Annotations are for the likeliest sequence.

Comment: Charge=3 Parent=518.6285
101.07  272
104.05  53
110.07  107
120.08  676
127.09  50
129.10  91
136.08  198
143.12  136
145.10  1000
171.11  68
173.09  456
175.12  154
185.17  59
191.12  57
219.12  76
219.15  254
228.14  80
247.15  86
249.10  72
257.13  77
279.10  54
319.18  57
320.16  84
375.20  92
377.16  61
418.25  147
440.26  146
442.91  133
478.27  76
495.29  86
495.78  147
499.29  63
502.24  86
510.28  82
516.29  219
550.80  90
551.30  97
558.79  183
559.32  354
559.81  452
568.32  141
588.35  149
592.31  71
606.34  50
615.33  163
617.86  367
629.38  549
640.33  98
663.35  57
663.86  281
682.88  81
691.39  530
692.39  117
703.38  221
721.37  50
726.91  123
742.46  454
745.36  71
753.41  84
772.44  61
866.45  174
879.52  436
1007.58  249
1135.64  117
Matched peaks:
175.12 → y1 +R
516.29 → y4 +NNL
629.38 → y5 +I
742.46 → y6 +I
879.52 → y7 +H
440.26 → y7++
1007.58 → y8 +Q
1135.64 → y9 +Q
568.32 → y9++
617.86 → y10++ +V
691.39 → y11++ +F
726.91 → y12++ +A
173.09 → b2 +TA
320.16 → b3 +F
495.78 → y8-NH3++
559.81 → y9-NH3++
682.88 → y11-NH3++
145.10 → a2
191.12 → int AF-CO
219.12 → int AF
219.15 → int FV-CO
228.14 → int VQ
247.15 → int FV
257.13 → int QQ
375.20 → int FVQ
101.07 → imm(Q)
110.07 → imm(H)
120.08 → imm(F)
Best match: TAFVQQHIINNLR, 99%
PTMs: none | Bond coverage: 10 of 12 | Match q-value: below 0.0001 | Measured neutral mass: 1552.864 Da | Order taken from the database: N10-L12
Likely also present: GLYDAVVSGR, charge 2, m/z 518.78; its peaks: b2 171.11, y3 319.18, y4 418.25, y6 588.35, y7 703.38, y8 866.45

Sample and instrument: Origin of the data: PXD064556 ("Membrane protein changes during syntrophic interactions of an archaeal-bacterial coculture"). The study covers Nitratidesulfovibrio vulgaris str. Hildenborough and Methanococcus maripaludis S2. Sample conditions: material: whole cells; medium: CCMA medium, anaerobic, 37 °C; time: stationary phase. The sample was digested using trypsin. Mass spectrometer Orbitrap Exploris 480, fragmentation HCD.